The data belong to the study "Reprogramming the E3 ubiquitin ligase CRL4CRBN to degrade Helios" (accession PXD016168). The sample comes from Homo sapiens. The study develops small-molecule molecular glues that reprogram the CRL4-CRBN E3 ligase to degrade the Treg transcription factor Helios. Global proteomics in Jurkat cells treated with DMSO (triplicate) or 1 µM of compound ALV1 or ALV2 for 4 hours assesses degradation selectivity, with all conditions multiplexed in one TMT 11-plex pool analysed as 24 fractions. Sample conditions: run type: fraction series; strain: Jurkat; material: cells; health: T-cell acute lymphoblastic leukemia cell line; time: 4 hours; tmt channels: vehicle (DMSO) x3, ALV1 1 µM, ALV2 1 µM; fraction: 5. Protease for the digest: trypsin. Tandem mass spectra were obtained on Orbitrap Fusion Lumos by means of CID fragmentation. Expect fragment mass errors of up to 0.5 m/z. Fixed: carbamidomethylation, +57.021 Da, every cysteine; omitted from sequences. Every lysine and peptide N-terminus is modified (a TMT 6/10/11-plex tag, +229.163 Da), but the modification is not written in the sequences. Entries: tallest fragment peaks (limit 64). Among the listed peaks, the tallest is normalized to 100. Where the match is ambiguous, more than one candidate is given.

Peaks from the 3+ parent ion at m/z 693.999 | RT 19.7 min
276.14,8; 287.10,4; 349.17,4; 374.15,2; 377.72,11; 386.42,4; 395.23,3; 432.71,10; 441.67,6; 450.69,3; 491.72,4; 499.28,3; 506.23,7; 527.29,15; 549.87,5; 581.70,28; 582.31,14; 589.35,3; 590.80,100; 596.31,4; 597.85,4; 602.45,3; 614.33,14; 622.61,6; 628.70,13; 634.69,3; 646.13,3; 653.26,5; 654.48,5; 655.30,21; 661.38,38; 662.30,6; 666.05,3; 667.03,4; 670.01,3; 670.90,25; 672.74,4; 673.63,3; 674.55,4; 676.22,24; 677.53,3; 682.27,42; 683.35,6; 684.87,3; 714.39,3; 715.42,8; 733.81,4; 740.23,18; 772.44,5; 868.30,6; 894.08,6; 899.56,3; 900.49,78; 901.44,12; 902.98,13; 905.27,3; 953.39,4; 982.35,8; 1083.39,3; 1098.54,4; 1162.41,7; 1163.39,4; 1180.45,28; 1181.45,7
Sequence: EWHGPPSQGPSYHDTR (good)
PTMs: only the fixed ones | Chemical formula: C89[13C]4H131N26[15N]O28 | Explained intensity: 13% | Backbone bonds with an ion: 3 of 15 | Precursor neutral mass: 2078.975 Da
Fragment annotation: y2 276.14; y3-NH3 374.15; b2-H2O 527.29; b3 682.27; b3 isotope 683.35; b14^2+ 902.98; b15^2+ 953.39